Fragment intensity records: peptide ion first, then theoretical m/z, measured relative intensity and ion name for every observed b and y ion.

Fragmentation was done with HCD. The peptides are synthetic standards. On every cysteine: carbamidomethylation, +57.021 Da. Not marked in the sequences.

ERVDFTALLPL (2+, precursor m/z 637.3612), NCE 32
(229.155, 100) <y2>
(342.239, 4) <y3>
(410.203, 1) <b7++>
(500.246, 4) <b4>
(748.362, 1) <b6>
(819.400, 19) <b7>
(932.484, 43) <b8>
(1045.568, 58) <b9>

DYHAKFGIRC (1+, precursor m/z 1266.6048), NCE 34
(179.048, 2) <y1>
(335.150, 6) <y2>
(416.156, 65) <b3>
(448.234, 4) <y3>
(487.194, 39) <b4>
(505.255, 11) <y4>
(615.289, 26) <b5>
(652.324, 9) <y5>
(762.357, 20) <b6>
(780.419, 7) <y6>
(819.378, 18) <b7>
(851.456, 8) <y7>
(932.462, 18) <b8>
(988.515, 8) <y8>
(1088.564, 28) <b9>
(1151.578, 100) <y9>

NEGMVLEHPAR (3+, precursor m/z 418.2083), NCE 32
(172.108, 9) <y3++>
(175.119, 27) <y1>
(240.638, 40) <y4++>
(244.093, 13) <b2>
(246.156, 7) <y2>
(301.114, 4) <b3>
(305.159, 10) <y5++>
(343.209, 100) <y3>
(361.701, 52) <y6++>
(411.235, 21) <y7++>
(476.755, 5) <y8++>
(480.268, 63) <y4>
(505.266, 6) <y9++>
(609.310, 50) <y5>
(722.394, 50) <y6>
(821.463, 19) <y7>

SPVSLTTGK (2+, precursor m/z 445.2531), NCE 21
(147.113, 2) <y1>
(185.092, 40) <b2>
(204.134, 3) <y2>
(284.160, 27) <b3>
(305.182, 5) <y3>
(353.211, 11) <y7++>
(371.193, 8) <b4>
(401.737, 100) <y8++>
(406.230, 14) <y4>
(484.277, 3) <b5>
(519.314, 19) <y5>
(585.324, 2) <b6>
(606.346, 99) <y6>
(705.414, 75) <y7>
(802.467, 5) <y8>

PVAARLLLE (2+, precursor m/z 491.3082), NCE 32
(148.060, 8) <y1>
(197.128, 16) <b2>
(248.156, 1) <b5++>
(261.145, 5) <y2>
(268.166, 3) <b3>
(304.698, 2) <b6++>
(361.240, 7) <b7++>
(417.782, 1) <b8++>
(495.304, 3) <b5>
(608.388, 6) <b6>
(643.414, 2) <y5>
(714.451, 12) <y6>
(721.472, 12) <b7>
(785.488, 100) <y7>
(834.556, 4) <b8>
(884.556, 42) <y8>

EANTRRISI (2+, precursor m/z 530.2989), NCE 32
(132.102, 16) <y1>
(201.087, 14) <b2>
(219.134, 45) <y2>
(315.130, 3) <b3>
(322.714, 3) <y5++>
(332.218, 2) <y3>
(364.694, 35) <b6++>
(373.238, 5) <y6++>
(421.236, 10) <b7++>
(464.752, 68) <b8++>
(465.778, 100) <y8++>
(488.319, 15) <y4>
(572.279, 5) <b5>

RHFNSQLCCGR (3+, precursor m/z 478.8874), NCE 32
(147.587, 2) <b2++>
(175.119, 5) <y1>
(221.121, 6) <b3++>
(232.140, 9) <y2>
(276.604, 6) <y4++>
(278.143, 34) <b4++>
(294.167, 28) <b2>
(321.659, 31) <b5++>
(333.147, 3) <y5++>
(385.688, 13) <b6++>
(392.171, 32) <y3>
(441.236, 16) <b3>
(442.230, 6) <b7++>
(552.202, 100) <y4>
(555.279, 22) <b4>
(642.311, 17) <b5>
(665.286, 68) <y5>
(770.369, 24) <b6>
(793.344, 9) <y6>
(880.376, 8) <y7>
(883.453, 3) <b7>
(994.419, 2) <y8>